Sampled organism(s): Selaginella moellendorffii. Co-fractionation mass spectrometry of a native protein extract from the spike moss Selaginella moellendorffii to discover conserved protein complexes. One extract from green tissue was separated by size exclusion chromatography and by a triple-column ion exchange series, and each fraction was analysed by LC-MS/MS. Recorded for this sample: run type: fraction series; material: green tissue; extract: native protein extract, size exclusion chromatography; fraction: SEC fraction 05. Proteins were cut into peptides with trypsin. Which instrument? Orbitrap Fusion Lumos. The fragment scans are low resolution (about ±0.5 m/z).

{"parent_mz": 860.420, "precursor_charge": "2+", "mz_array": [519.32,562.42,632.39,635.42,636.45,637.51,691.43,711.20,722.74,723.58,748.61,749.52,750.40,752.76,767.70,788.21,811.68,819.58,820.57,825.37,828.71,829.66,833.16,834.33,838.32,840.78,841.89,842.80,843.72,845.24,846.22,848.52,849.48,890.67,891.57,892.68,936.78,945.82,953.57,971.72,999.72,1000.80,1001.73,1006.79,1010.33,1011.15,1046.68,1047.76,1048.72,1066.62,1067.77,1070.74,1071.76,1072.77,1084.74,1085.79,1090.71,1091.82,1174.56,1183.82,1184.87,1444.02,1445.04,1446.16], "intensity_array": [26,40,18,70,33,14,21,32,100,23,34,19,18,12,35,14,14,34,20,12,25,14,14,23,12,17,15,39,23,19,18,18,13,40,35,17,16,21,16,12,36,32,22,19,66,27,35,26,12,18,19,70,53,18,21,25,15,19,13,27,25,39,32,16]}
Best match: EM[+15.9949]PYIASM[+15.9949]GIYVVSK - 0.90
Modifications: oxidation on M2 and oxidation on M8
Source protein: Glucose-1-phosphate adenylyltransferase (SELMODRAFT_115472, D8SER8)
Protein positions: 231-245
Taxon: Selaginella moellendorffii
Observed mass: 1718.825 Da
Order not fixed by the main ion series: E1-M2, P3-Y4, S7-K15
Peak assignments:
ion	m/z
y9	999.72
y10	1070.74
y11	1183.82
y13	1444.02
y13++	722.74
b4-H2O	519.32
b5-H2O	632.39
y10 M+1	1071.76
y11 M+1	1184.87
y13 M+1	1445.04